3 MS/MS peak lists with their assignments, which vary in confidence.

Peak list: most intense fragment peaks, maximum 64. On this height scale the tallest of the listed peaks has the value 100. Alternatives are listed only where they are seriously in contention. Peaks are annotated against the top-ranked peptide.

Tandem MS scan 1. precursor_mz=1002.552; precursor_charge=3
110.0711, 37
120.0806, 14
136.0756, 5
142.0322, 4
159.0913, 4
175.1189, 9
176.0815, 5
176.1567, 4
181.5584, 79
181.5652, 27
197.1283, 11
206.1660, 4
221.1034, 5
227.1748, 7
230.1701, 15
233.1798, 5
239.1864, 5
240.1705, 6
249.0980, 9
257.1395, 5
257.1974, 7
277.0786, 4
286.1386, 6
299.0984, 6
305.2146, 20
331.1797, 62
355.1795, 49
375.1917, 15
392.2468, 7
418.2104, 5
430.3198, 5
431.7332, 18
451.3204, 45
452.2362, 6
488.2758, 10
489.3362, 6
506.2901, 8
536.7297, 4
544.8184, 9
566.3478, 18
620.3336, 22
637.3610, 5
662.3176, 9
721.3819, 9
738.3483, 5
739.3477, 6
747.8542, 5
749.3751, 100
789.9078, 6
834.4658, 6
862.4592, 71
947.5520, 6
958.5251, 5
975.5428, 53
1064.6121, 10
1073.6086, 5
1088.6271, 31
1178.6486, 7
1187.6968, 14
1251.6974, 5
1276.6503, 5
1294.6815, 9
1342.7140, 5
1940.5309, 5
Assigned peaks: 175.12 -> y1; 620.33 -> y10^2; 958.53 -> y16^2; 862.46 -> b5; 431.73 -> b5^2; 975.54 -> b6; 488.28 -> b6^2; 834.47 -> a5; 947.55 -> a6; 110.07 -> immonium H; 120.08 -> immonium F
Match: (tmtpro)-NERSALN(deam)EVHLVVMRLLSVFMSR, very low; alternatively (tmtpro)-NERSALNEVHLVVMRLLSVFMSR via the M+1 peak, very low

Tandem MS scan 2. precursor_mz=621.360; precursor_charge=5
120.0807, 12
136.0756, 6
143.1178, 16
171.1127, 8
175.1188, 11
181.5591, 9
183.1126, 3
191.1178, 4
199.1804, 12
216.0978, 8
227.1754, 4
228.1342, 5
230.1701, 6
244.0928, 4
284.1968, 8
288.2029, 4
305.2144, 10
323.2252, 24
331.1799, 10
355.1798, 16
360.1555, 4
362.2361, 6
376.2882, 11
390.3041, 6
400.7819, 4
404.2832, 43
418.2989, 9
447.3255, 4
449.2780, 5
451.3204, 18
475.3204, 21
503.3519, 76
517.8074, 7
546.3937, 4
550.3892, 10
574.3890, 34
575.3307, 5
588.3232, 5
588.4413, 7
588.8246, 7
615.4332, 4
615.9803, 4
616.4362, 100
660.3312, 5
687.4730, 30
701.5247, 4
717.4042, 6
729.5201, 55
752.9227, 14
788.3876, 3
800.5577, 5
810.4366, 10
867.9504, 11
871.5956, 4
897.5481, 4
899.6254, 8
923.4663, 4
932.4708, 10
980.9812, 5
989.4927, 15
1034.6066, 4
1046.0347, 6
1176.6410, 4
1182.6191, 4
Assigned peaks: 451.32 -> y1; 550.39 -> y2; 897.55 -> y5; 449.28 -> y5^2; 517.81 -> y6^2; 418.30 -> b1; 1034.61 -> b7; 1176.64 -> b15^2; 390.30 -> a1; 136.08 -> immonium Y; 305.21 -> tag ion
Match: (tmtpro)-LTDISVTDPEK(tmtpro)YPHM(ox)LSVK(tmtpro) via the M+1 peak, very low; alternatively (tmtpro)-VAVSDMK(tmtpro)K(tmtpro)DFESC(cam)LGAK(tmtpro) via the M+1 peak, very low

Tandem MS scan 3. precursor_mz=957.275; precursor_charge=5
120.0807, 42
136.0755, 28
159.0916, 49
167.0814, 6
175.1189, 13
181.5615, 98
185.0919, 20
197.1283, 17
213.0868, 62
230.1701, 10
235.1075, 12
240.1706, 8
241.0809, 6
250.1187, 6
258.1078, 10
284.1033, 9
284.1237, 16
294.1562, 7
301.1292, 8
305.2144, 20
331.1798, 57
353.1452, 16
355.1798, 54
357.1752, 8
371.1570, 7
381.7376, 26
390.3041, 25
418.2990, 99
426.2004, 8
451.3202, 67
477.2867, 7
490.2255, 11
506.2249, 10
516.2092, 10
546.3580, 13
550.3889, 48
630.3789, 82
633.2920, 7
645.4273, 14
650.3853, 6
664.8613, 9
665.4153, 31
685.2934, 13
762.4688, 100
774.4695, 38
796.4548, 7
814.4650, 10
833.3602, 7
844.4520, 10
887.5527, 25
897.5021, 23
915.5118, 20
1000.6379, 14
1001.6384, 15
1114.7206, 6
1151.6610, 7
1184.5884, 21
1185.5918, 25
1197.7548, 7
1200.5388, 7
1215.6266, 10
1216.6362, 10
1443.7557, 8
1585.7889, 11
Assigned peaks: 451.32 -> y1; 550.39 -> y2; 665.42 -> y3; 762.47 -> y4; 381.74 -> y4^2; 418.30 -> b1; 630.38 -> b3; 814.47 -> b5; 915.51 -> b6; 1215.63 -> b8; 796.45 -> b5-18; 897.50 -> b6-18; 390.30 -> a1; 167.08 -> internal PS-18; 185.09 -> internal PS; 213.09 -> internal PD; 284.12 -> internal PDA; 294.16 -> internal VHG; 301.13 -> internal WN; 371.16 -> internal PDAS; 426.20 -> internal YVY; 633.29 -> internal PDASYV; 120.08 -> immonium F; 136.08 -> immonium Y; 159.09 -> immonium W; 305.21 -> tag ion; 1216.64 -> b8 M+1
Match: (tmtpro)-IPDPSTWNLNPDASYVYYC(cam)ANETVHGVEFDFIPDVK(tmtpro) via the M+1 peak, low; alternatively (tmtpro)-IPDPSTWNLN(deam)PDASYVYYC(cam)ANETVHGVEFDFIPDVK(tmtpro), very low

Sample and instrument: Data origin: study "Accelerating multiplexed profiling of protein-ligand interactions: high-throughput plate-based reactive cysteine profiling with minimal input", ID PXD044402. Sample: Homo sapiens. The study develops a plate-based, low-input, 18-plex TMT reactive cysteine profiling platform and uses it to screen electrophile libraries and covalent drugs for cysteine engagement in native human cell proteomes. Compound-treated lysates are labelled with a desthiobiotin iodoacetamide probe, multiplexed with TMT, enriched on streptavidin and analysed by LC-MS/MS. The sample: strain: HEK293T; material: cell lysate; extract: DBIA-labelled cysteine peptides, streptavidin enrichment. The protease here was trypsin. Fragmentation by HCD; spectra measured on Orbitrap Eclipse.